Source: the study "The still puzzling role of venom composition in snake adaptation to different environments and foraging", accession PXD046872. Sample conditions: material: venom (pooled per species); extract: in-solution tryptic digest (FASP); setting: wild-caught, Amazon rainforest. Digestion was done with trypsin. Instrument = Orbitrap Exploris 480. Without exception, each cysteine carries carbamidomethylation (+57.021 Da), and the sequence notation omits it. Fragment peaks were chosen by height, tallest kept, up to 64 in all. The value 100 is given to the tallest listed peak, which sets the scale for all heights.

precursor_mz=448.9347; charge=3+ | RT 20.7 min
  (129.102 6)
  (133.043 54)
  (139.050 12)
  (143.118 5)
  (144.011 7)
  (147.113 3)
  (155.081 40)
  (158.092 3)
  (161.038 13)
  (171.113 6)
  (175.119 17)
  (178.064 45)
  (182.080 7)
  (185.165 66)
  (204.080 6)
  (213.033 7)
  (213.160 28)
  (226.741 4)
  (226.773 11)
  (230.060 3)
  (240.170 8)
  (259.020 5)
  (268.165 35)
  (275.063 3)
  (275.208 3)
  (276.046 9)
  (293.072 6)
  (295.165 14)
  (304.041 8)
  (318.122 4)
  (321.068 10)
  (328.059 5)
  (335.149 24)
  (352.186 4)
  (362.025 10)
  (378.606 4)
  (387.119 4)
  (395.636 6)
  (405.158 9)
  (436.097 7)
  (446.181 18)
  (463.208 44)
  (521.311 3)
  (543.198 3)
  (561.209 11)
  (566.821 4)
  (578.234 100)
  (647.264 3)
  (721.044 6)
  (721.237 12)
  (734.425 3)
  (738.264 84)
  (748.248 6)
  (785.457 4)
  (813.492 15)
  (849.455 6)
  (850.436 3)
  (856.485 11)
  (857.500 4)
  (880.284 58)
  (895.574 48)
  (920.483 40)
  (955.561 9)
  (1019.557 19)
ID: LVIVADNVM(ox)VKK 0.95
PTMs: oxidation on M9
Precursor mass error: -1.8 ppm
Intensity explained: 20%
Neutral mass: 1343.782 Da
Termini: one end was not made by the enzyme
Order taken from the database: L1-V2, N7-V8, M9-V10
Peak assignments: 129.102: y1-H2O+, 147.113: y1+, 185.165: a2+, 213.160: b2+, 275.208: y2+, 521.311: y4+, 566.821: y10++, 734.425: y6+, 785.457: y7-CH4SO+, 849.455: y7+, 856.485: y8-CH4SO+, 920.483: y8+, 955.561: y9-CH4SO+, 1019.557: y9+